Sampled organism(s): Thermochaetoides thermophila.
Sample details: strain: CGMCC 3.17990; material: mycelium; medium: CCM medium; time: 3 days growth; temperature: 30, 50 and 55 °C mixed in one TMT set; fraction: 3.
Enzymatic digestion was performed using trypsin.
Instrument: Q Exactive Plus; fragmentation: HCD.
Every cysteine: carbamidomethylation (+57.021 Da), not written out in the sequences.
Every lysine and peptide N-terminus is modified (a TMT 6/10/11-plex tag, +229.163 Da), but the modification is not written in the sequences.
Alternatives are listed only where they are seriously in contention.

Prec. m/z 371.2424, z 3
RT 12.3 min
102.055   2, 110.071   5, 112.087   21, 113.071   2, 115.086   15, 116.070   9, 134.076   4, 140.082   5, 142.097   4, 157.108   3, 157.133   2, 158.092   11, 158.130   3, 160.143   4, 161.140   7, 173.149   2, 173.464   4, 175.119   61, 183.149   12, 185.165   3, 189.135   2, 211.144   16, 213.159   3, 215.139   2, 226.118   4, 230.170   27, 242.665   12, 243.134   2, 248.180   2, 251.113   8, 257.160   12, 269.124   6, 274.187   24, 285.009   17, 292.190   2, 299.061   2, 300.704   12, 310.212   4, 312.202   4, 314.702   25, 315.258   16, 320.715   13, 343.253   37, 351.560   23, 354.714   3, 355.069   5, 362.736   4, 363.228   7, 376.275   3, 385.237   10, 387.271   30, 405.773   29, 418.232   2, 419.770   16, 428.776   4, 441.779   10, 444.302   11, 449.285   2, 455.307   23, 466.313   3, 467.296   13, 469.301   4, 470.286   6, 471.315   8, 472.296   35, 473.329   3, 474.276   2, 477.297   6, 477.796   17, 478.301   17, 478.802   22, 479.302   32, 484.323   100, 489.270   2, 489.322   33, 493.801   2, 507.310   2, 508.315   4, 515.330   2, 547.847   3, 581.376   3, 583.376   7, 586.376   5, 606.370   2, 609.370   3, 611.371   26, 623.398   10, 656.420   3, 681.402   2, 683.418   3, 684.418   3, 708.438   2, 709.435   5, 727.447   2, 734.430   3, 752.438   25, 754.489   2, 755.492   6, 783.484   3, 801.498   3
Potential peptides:
1. LERPLVR - 99%
Modifications: only the fixed ones | Calculated monoisotopic mass: 1110.7076 Da | Mass error: -2.0 ppm | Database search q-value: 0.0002 | Precursor neutral mass: 1110.705 Da
Fragment annotation: 102.055 (immonium E), 112.087 (immonium R-NH3), 157.108 (y(1)-H2O), 158.092 (y(1)-NH3), 175.119 (y(1)), 183.149 (internal PL-CO), 185.165 (internal LV-CO), 211.144 (internal PL), 213.159 (internal LV), 230.170 (tag ion), 242.665 (y(4)^2), 257.160 (y(2)-NH3), 274.187 (y(2)), 310.212 (internal PLV), 312.202 (y(5)-NH3^2), 314.702 (b(3)^2), 315.258 (a(1)), 320.715 (y(5)^2), 343.253 (b(1)), 354.714 (b(4)-NH3^2), 363.228 (b(4)^2), 385.237 (y(6)^2), 387.271 (y(3)), 419.770 (b(5)^2), 444.302 (a(2)), 466.313 (y(4)-H2O), 467.296 (y(4)-NH3), 469.301 (b(6)^2), 472.296 (b(2)), 484.323 (y(4)), 611.371 (b(3)-NH3), 623.398 (y(5)-NH3), 752.438 (y(6)-NH3)